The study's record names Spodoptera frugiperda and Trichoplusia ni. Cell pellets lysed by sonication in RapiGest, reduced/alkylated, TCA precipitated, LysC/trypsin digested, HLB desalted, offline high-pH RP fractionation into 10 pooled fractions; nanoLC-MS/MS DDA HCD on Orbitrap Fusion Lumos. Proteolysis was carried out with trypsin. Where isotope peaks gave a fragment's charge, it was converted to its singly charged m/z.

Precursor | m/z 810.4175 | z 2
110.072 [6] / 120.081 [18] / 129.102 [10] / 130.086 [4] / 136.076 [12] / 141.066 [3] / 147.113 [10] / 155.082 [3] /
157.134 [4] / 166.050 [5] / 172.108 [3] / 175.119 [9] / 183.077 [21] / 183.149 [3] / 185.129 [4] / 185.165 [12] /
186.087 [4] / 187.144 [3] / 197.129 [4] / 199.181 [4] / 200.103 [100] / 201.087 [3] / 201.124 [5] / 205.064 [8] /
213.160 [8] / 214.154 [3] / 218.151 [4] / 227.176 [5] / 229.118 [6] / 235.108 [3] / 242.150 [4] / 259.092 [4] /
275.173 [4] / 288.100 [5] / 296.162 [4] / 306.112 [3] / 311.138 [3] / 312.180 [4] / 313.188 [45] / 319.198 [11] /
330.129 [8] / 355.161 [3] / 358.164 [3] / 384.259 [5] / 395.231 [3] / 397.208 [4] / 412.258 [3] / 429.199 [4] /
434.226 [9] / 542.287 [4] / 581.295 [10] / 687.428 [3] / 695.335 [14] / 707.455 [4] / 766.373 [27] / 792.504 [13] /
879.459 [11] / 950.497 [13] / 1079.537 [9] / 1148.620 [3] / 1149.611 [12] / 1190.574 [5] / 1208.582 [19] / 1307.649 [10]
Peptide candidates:
1. AQLVEEAIANFDTAK: 99%
Modifications: none | Monoisotopic mass: 1618.8203 Da | Error: +0.1 ppm | Neutral mass: 1618.820 Da | Stretches of unproven order: A1-Q2
Identified fragments: 120.081 = Imm-F; 129.102 = y(1)-H2O; 130.086 = y(1)-NH3; 147.113 = y(1); 157.134 = internal-AI-CO; 172.108 = a(2); 183.077 = b(2)-NH3; 185.129 = internal-AI; 185.165 = internal-LV-CO; 186.087 = internal-AN; 200.103 = b(2); 201.087 = internal-EA; 201.124 = y(2)-NH3; 213.160 = internal-LV; 214.154 = internal-QL-CO; 218.151 = y(2); 229.118 = internal-VE; 242.150 = internal-QL; 259.092 = internal-EE; 296.162 = b(3)-NH3; 313.188 = b(3); 319.198 = y(3); 330.129 = internal-EEA; 358.164 = internal-VEE; 384.259 = a(4); 395.231 = b(4)-NH3; 412.258 = b(4); 429.199 = internal-VEEA; 434.226 = y(4); 581.295 = y(5); 695.335 = y(6); 766.373 = y(7); 879.459 = y(8); 950.497 = y(9); 1079.537 = y(10); 1190.574 = y(11)-H2O; 1208.582 = y(11); 1307.649 = y(12)